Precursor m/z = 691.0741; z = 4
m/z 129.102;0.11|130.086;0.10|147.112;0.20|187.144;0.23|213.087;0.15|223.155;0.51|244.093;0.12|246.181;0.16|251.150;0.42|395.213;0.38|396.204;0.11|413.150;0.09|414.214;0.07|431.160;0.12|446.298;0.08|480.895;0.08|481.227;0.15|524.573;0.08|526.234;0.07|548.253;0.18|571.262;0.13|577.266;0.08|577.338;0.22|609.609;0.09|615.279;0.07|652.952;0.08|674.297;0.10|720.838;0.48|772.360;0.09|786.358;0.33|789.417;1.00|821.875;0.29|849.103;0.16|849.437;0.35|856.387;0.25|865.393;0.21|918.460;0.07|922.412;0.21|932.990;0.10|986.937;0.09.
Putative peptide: HIYMEHSDRTLGMASNEPDMSIVK
Match probability: 99%
Modified residues: none
Chemical formula: C116H185N33O39S3
Calculated mass: 2760.2670 Da
Matched intensity: 80%
Protein: Zinc finger protein Xfin-like (LOC113504581, A0A7E5WRG6)
Position in protein: 827-850
Taxon: Trichoplusia ni
Assignments: 129.10 is y1-H2O, 130.09 is y1-NH3, 147.11 is y1, 213.09 is internal PD, 223.16 is a2, 244.09 is internal NE, 246.18 is y2, 251.15 is b2, 395.21 is y7 2+, 396.20 is b3-H2O, 414.21 is b3, 431.16 is internal PDMS, 446.30 is y4, 480.90 is b12 3+, 524.57 is b13 3+, 548.25 is b14 3+, 577.27 is b15 3+, 577.34 is y5, 615.28 is b16 3+, 674.30 is b5, 720.84 is b12 2+, 786.36 is b13 2+, 789.42 is y7, 821.88 is b14 2+, 856.39 is b15-H2O 2+, 865.39 is b15 2+, 918.46 is y8, 922.41 is b16 2+, 986.94 is b17 2+

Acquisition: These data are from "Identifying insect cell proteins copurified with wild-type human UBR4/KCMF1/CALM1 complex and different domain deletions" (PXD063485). The sample analysed here came from Trichoplusia ni. Conditions of this sample: strain: High Five cells; material: purified recombinant human UBR4/KCMF1/CALM1 complex with copurified insect proteins; extract: HisTrap affinity and size-exclusion purification. Cleaved with trypsin. The instrument was Orbitrap Exploris 480, and the fragmentation method was HCD.